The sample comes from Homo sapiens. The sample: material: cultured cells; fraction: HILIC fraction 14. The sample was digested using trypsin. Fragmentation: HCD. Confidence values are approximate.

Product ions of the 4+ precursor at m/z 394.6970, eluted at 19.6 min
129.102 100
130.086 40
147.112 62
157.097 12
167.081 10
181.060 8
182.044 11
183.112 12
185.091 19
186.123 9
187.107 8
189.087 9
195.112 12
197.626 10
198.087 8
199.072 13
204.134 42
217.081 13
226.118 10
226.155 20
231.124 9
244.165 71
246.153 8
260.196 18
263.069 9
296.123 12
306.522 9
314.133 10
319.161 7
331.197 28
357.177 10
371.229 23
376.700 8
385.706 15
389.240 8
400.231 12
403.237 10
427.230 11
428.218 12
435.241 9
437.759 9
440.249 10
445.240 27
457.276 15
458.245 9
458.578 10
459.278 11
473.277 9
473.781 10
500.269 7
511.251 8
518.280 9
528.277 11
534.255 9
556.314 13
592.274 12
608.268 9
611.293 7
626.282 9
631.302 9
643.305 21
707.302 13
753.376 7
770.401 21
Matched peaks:
m/z 147.112: y(1)
m/z 244.165: y(2)
m/z 331.197: y(3)
m/z 445.240: y(4)
m/z 592.274: y(5)
m/z 707.302: y(6)
m/z 129.102: b(2)^2
m/z 457.276: b(4)
m/z 770.401: b(7)
m/z 385.706: b(7)^2
m/z 435.241: b(8)^2
m/z 130.086: y(1)-17
m/z 226.155: y(2)-18
m/z 157.097: y(3)-18^2
m/z 427.230: y(4)-18
m/z 528.277: y(5)-64
m/z 643.305: y(6)-64
m/z 440.249: b(4)-17
m/z 753.376: b(7)-17
m/z 376.700: b(7)-18^2
m/z 167.081: internal PS-18
m/z 185.091: internal PS
m/z 189.087: internal SE-28
m/z 199.072: internal SE-18
m/z 217.081: internal SE
m/z 263.069: internal DM[+15.9949]
m/z 296.123: internal EPS-18
m/z 314.133: internal EPS
Match: KKAEPSEVDM[+15.9949]NSPK 99%
Theoretical neutral mass: 1574.7610 Da; Precursor mass error: -1.3 ppm; Bond coverage: 9 of 13; Species: Homo sapiens; Order not shown by the fragments: A3-E4, P5-E7